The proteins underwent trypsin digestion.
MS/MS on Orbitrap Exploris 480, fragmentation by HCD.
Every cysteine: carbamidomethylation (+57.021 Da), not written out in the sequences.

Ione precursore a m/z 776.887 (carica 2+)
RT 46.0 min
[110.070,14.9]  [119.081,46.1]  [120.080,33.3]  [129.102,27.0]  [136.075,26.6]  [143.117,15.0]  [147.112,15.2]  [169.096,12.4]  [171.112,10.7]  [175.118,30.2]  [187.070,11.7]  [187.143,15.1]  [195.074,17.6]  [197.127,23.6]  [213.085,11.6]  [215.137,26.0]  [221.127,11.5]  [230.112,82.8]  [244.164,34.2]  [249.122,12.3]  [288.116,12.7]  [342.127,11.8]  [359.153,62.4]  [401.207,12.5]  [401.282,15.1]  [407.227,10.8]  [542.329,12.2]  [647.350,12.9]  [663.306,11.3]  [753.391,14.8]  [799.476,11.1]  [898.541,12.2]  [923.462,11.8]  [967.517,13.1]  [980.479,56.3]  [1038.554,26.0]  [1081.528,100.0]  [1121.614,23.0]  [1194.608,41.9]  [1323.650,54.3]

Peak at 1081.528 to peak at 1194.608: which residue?
The residue mass of leucine or isoleucine (L/I) is 113.084, which matches the gap of 113.080.

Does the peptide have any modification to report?
Negative.

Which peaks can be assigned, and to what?
175.12 y1 +R
401.28 y3 +LI
647.35 y5 +MD
923.46 y7 +FE
980.48 y8 +G
1081.53 y9 +T
1194.61 y10 +I
1323.65 y11 +E
230.11 b2 +TQ
359.15 b3 +E
213.09 b2-NH3
342.13 b3-NH3
120.08 immonium F

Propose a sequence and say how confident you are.
TQEITGFEMDLIR - high, 99%
Likely also present: LTEGIATLGAAFYPK [z=2] - y1 147.11, b2 215.14, y2 244.16, y3 407.23, y7 753.39, y9 967.52, y10 1038.55